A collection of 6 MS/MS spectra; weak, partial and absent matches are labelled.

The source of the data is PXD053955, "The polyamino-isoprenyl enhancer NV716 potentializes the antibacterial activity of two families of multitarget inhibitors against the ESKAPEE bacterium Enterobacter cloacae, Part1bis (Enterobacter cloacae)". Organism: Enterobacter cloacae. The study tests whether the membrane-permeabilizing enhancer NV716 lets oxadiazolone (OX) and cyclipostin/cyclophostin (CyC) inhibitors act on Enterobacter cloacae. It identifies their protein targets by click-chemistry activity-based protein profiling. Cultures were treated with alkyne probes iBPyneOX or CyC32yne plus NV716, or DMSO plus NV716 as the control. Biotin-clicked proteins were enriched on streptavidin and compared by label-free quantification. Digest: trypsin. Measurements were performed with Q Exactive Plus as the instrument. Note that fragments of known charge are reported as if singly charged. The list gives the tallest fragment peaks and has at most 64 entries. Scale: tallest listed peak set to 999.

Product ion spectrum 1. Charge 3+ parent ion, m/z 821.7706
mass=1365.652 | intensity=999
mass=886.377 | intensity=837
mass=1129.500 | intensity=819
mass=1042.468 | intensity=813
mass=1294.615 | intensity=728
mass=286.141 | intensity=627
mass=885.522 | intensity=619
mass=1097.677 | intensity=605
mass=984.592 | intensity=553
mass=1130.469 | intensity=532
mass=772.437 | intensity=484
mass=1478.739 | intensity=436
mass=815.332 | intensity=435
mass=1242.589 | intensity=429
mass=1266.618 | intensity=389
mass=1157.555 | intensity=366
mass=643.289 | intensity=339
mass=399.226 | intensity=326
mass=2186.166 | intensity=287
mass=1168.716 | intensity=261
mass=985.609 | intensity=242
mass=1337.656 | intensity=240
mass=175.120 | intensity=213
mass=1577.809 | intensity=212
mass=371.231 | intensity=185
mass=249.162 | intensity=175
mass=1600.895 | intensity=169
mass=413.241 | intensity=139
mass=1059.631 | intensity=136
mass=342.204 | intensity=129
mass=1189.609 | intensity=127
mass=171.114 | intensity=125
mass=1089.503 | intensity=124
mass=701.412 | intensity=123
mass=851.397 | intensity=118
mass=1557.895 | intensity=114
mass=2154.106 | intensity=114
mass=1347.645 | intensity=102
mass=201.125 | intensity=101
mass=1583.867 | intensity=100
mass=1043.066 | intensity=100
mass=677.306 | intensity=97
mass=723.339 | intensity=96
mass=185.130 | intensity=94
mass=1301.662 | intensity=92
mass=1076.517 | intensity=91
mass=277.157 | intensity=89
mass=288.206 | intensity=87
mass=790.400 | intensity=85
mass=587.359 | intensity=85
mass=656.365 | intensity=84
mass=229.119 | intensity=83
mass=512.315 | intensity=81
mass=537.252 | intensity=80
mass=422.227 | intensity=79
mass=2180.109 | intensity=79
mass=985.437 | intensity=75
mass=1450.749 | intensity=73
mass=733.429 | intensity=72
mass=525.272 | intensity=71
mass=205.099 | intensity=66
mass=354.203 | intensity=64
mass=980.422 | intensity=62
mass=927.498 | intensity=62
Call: IYTGHEILDDHAIVIANGLIER selected as M+1, probability 0.99
Matched peaks: [(171.114, "int. GL"), (175.120, "y1+"), (185.130, "int. AI"), (201.125, "int. LD-CO"), (229.119, "int. LD"), (249.162, "a2+"), (277.157, "b2+"), (342.204, "int. ILD"), (413.241, "int. GLIE"), (587.359, "y5+"), (772.437, "y7+"), (885.522, "y8+"), (927.498, "b8+"), (984.592, "y9+"), (1043.066, "y19++"), (1097.677, "y10+"), (1157.555, "b10+"), (1168.716, "y11+"), (1266.618, "a11+"), (1294.615, "b11+"), (1337.656, "a12+"), (1347.645, "b12-H2O+"), (1365.652, "b12+"), (1450.749, "a13+"), (1478.739, "b13+"), (1577.809, "b14+"), (2186.166, "y20+")]

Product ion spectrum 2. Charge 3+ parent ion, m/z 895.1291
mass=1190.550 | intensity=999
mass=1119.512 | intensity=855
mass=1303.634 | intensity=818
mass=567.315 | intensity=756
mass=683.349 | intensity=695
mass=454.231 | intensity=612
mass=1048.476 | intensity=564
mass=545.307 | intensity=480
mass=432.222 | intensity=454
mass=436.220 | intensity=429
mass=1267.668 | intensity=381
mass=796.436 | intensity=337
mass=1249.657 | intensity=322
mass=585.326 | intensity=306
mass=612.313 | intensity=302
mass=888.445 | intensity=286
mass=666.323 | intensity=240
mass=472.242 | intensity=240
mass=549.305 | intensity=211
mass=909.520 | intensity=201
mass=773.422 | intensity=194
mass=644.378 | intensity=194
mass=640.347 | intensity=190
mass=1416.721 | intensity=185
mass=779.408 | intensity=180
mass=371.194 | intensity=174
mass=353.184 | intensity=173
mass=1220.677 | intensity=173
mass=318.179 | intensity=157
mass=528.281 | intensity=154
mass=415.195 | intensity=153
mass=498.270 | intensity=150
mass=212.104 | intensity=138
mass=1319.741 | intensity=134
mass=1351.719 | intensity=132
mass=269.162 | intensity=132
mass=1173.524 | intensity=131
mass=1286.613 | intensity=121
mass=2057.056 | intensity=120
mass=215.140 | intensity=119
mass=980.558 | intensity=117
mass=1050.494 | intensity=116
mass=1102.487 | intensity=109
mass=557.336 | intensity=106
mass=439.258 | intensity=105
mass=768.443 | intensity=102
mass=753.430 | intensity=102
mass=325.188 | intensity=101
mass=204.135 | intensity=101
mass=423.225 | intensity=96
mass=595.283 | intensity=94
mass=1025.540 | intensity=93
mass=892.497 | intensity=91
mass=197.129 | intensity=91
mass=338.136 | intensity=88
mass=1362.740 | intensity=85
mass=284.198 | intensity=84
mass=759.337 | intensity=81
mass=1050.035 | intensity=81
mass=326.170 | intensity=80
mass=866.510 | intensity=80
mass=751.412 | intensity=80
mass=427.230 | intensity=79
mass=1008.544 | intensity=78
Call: ELQTIPK(+43.01)SAANAIIAAC(+57.02)DEVLNNGK, probability 0.90
Matched peaks: [(204.135, "y2+"), (215.140, "a2+"), (269.162, "int. PK(+43.01)"), (318.179, "y3+"), (353.184, "b3-H2O+"), (371.194, "b3+"), (415.195, "y4-NH3+"), (427.230, "int. PK(+43.01)SA"), (432.222, "y4+"), (454.231, "b4-H2O+"), (472.242, "b4+"), (498.270, "int. PK(+43.01)SAA"), (528.281, "y5-NH3+"), (545.307, "y5+"), (567.315, "b5-H2O+"), (585.326, "b5+"), (612.313, "int. PK(+43.01)SAAN"), (644.378, "y6+"), (773.422, "y7+"), (888.445, "y8+"), (1048.476, "y9+"), (1050.035, "y20++"), (1102.487, "y10-NH3+"), (1119.512, "y10+"), (1173.524, "y11-NH3+"), (1190.550, "y11+"), (1249.657, "b12-H2O+"), (1267.668, "b12+"), (1286.613, "y12-NH3+"), (1303.634, "y12+"), (1362.740, "b13-H2O+"), (1416.721, "y13+")]

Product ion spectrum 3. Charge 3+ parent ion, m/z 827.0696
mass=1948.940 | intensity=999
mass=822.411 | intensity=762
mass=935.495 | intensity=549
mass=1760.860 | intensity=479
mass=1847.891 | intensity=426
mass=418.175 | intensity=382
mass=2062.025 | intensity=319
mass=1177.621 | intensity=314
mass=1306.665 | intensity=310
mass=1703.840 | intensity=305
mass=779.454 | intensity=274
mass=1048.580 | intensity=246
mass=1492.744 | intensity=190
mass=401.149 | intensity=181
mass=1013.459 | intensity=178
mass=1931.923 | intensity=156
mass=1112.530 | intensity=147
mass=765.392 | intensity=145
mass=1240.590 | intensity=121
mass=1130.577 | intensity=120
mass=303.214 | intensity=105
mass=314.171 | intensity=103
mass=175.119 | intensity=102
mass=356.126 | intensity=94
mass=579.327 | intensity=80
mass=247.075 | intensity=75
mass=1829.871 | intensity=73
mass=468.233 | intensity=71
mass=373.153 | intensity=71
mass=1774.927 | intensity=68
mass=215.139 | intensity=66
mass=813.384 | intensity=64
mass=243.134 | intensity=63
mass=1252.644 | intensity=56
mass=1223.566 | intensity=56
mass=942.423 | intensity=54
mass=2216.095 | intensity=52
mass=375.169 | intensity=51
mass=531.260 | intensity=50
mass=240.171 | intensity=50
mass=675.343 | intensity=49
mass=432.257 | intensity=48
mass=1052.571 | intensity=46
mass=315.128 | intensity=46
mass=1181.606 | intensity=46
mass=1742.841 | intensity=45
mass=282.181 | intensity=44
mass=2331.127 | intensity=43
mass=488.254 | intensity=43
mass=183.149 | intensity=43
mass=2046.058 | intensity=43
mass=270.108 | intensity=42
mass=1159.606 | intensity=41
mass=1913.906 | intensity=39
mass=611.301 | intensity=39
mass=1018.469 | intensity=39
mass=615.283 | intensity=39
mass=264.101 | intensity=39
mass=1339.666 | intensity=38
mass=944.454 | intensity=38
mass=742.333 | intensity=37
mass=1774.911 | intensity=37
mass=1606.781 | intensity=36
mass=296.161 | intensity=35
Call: MDK(+43.01)ITSGPNWEEILGGEFEKR, probability 0.90
Matched peaks: [(175.119, "y1+"), (215.139, "int. IT"), (243.134, "int. EI"), (247.075, "b2+"), (303.214, "y2+"), (401.149, "b3-NH3+"), (418.175, "b3+"), (432.257, "y3+"), (531.260, "b4+"), (579.327, "y4+"), (615.283, "b5-NH3+"), (765.392, "y6+"), (822.411, "y7+"), (935.495, "y8+"), (942.423, "b17-NH3++"), (1048.580, "y9+"), (1159.606, "y10-H2O+"), (1177.621, "y10+"), (1306.665, "y11+"), (1492.744, "y12+"), (1606.781, "y13+"), (1703.840, "y14+"), (1742.841, "y15-H2O+"), (1760.860, "y15+"), (1829.871, "y16-H2O+"), (1847.891, "y16+"), (1931.923, "y17-NH3+"), (1948.940, "y17+"), (2062.025, "y18+"), (2216.095, "y19-NH3+"), (2331.127, "y20-NH3+")]

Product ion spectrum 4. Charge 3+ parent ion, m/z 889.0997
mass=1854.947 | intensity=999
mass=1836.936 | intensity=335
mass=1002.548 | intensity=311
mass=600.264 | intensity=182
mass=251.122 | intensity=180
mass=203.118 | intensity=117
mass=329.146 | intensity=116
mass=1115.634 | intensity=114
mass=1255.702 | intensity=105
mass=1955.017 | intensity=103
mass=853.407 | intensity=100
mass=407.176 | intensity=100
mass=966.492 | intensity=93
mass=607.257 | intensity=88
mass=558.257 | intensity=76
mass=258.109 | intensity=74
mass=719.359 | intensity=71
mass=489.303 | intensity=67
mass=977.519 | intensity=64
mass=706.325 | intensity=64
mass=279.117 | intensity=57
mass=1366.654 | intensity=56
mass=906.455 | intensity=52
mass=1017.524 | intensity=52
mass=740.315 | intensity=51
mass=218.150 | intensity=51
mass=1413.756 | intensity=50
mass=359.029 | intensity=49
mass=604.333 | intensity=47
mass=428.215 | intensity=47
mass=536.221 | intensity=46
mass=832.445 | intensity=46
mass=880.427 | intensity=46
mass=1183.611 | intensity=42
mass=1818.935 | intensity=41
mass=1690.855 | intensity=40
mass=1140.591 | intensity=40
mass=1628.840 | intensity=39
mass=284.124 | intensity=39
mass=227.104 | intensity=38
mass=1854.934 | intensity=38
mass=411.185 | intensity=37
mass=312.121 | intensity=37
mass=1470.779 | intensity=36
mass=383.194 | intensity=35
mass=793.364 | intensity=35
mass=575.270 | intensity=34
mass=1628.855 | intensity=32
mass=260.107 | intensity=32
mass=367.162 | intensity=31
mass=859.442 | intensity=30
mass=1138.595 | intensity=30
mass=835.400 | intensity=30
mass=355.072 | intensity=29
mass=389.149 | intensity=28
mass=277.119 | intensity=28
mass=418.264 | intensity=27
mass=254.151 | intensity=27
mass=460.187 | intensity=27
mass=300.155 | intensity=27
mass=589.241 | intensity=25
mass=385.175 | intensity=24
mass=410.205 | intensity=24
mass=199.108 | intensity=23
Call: FMQEAVPEGTGGM(+57.02)SAIIGLDDASIAK, probability 0.60 or FMQEAVPE(+57.02)GTGGMSAIIGLDDASIAK, probability 0.15
Positional isomers that this scan does not fully resolve.
Matched peaks for the first candidate: [(218.150, "y2+"), (251.122, "a2+"), (279.117, "b2+"), (284.124, "int. PEG"), (300.155, "int. EAV"), (329.146, "int. QEA"), (383.194, "int. VPEG"), (385.175, "int. PEGT"), (389.149, "int. MQE"), (407.176, "b3+"), (418.264, "y4+"), (428.215, "int. QEAV"), (460.187, "int. MQEA"), (489.303, "y5+"), (536.221, "b4+"), (589.241, "b5-H2O+"), (604.333, "y6+"), (607.257, "b5+"), (706.325, "b6+"), (719.359, "y7+"), (832.445, "y8+"), (1002.548, "y10+"), (1115.634, "y11+"), (1255.702, "y13-H2O+")]

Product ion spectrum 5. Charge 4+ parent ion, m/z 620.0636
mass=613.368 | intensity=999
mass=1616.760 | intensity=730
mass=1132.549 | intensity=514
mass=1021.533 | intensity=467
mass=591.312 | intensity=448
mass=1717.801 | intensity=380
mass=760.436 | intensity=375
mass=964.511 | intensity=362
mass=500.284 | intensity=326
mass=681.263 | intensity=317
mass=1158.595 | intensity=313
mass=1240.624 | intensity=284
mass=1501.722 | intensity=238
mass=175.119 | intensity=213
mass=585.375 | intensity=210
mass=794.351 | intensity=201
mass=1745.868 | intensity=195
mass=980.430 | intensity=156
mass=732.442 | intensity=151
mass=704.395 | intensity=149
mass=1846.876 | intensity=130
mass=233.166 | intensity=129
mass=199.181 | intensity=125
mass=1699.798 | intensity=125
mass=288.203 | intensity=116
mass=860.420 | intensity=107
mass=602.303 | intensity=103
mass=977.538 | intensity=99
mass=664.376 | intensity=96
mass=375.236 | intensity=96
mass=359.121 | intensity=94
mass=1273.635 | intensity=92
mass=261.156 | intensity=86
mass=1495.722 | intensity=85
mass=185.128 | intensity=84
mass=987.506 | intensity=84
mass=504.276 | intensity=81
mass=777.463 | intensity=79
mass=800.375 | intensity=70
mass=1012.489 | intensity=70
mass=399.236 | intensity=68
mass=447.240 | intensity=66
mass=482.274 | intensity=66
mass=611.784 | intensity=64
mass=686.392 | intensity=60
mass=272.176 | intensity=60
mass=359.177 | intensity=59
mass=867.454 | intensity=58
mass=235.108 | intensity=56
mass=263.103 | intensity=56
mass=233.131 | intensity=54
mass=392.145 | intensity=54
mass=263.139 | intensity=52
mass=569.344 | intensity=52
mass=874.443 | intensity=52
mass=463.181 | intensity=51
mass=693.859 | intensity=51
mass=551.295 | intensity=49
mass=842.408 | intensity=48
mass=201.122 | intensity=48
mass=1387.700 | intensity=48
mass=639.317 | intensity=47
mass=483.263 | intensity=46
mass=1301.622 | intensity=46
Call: RIETLFTN(+0.98)DLDHGPYISETVR, probability 0.95
Matched peaks: [(175.119, "y1+"), (201.122, "int. IS"), (375.236, "y3+"), (399.236, "b3+"), (482.274, "b4-H2O+"), (500.284, "b4+"), (504.276, "y4+"), (585.375, "a5+"), (591.312, "y5+"), (613.368, "b5+"), (693.859, "y12++"), (704.395, "y6+"), (732.442, "a6+"), (760.436, "b6+"), (800.375, "y14-NH3++"), (867.454, "y7+"), (964.511, "y8+"), (1021.533, "y9+"), (1158.595, "y10+"), (1495.722, "b13-H2O+"), (1501.722, "y13+"), (1616.760, "y14+"), (1699.798, "y15-H2O+"), (1717.801, "y15+"), (1846.876, "y16-H2O+")]

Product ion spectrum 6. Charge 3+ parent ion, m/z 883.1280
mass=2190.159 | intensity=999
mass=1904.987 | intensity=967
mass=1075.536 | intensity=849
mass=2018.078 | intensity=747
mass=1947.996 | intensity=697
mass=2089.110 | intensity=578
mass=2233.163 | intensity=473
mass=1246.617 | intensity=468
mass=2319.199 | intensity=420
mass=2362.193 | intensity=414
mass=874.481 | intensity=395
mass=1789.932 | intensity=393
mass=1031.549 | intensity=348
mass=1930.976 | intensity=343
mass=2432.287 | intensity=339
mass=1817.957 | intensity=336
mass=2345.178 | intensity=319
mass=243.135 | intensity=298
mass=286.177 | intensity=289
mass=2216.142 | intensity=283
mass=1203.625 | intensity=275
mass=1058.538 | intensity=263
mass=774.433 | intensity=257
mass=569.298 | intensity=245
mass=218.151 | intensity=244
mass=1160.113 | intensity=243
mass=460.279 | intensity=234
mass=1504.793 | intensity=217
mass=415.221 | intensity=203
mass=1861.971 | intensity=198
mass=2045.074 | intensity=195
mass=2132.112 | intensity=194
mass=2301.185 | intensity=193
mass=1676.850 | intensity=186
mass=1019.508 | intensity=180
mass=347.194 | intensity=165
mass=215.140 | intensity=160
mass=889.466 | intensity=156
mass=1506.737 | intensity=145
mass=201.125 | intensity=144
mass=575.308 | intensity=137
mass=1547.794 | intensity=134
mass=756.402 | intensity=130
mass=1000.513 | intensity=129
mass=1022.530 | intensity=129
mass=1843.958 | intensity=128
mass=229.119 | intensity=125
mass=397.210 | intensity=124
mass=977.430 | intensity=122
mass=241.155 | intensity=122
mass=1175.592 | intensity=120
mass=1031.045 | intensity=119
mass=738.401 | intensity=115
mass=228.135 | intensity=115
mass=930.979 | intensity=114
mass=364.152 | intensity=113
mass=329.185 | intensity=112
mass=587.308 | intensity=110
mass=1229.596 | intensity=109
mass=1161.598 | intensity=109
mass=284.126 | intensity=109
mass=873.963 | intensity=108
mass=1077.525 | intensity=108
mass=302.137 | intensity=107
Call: TAIETALSALETSLK(+43.01)GEDKADIEAK, probability 0.85
Matched peaks: [(201.125, "y2-NH3+"), (215.140, "int. IE-CO"), (218.151, "y2+"), (229.119, "int. DI"), (243.135, "int. IE"), (284.126, "int. ETA-H2O"), (286.177, "b3+"), (302.137, "int. ETA"), (329.185, "y3-H2O+"), (347.194, "y3+"), (397.210, "b4-H2O+"), (415.221, "b4+"), (460.279, "y4+"), (569.298, "b6-H2O+"), (575.308, "y5+"), (587.308, "b6+"), (774.433, "y7+"), (889.466, "y8+"), (930.979, "y17++"), (1000.513, "y9-H2O+"), (1022.530, "y19-NH3++"), (1031.045, "y19++"), (1075.536, "y10+"), (1229.596, "y11-NH3+"), (1246.617, "y11+"), (1547.794, "y14+"), (1676.850, "y15+"), (1789.932, "y16+"), (1843.958, "y17-NH3+"), (1930.976, "y18-NH3+"), (1947.996, "y18+"), (2132.112, "y20+"), (2216.142, "y21-NH3+"), (2233.163, "y21+"), (2301.185, "b22+"), (2345.178, "y22-NH3+"), (2362.193, "y22+")]